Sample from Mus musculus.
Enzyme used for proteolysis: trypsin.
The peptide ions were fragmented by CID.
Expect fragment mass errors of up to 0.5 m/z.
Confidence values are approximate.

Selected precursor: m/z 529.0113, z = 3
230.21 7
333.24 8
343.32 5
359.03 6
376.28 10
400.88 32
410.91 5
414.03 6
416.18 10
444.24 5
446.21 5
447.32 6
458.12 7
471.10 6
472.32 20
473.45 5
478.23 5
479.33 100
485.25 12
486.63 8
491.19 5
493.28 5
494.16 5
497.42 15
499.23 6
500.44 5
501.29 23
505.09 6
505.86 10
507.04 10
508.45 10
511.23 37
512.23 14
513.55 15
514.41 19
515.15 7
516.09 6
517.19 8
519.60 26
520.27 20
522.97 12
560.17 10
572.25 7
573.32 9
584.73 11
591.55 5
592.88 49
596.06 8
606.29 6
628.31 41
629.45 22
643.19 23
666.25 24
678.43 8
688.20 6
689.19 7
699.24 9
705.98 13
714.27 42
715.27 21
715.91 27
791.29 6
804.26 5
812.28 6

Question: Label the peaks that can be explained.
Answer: 479.33 y7²⁺, 643.19 y10²⁺, 513.55 b3, 628.31 b4, 699.24 b5, 705.98 b10²⁺, 514.41 y2-H2O, 629.45 b4 M+1

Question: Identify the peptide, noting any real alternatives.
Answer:
  [TMT6plex]-AVLDALLAGK[TMT6plex]R | 90%

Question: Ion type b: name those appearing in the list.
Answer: b3, b4, b5 and b10.

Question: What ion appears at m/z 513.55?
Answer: For m/z 513.55, the assignment is b3: the first 3 residues (AVL), charge 1+.